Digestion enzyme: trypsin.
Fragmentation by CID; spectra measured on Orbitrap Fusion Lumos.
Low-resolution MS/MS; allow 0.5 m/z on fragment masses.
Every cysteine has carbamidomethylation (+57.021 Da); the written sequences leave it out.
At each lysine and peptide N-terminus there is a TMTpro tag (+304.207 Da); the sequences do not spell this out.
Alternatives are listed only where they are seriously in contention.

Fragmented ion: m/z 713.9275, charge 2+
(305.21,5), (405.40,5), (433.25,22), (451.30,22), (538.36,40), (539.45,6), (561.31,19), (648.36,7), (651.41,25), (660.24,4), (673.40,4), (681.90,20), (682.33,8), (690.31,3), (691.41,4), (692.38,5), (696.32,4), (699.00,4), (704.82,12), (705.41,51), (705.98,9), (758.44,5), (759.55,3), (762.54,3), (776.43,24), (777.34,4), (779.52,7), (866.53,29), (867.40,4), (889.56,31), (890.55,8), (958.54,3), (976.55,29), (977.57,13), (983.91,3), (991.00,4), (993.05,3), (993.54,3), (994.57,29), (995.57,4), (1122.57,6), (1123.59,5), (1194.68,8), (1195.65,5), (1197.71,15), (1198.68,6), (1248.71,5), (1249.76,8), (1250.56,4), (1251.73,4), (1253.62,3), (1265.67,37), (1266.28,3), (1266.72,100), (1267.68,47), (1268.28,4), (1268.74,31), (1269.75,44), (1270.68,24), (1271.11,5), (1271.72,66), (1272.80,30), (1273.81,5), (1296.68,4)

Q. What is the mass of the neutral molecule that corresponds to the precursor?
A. 1425.840 Da, calculated as (m/z − 1.00728) × 2.

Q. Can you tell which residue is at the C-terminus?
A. The residue is lysine (K).

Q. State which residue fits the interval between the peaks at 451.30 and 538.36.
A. The match is serine (S): gap 87.06, residue mass 87.03.

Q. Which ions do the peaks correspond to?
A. {"705.41": "p-H2O^2", "538.36": "y2", "889.56": "b5", "866.53": "y5", "976.55": "b6", "994.57": "y6", "651.41": "y3", "776.43": "b4", "433.25": "b1", "451.30": "y1", "561.31": "b2", "890.55": "b5+i", "648.36": "b3", "779.52": "y4", "539.45": "y2+i", "758.44": "b4-H2O", "405.40": "a1", "995.57": "y6+i", "867.40": "y5+i", "777.34": "b4+i", "958.54": "b6-H2O", "759.55": "b4-H2O+i", "762.54": "y4-NH3"}

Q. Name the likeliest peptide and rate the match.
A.
1. QQSQLSK - very high, 99%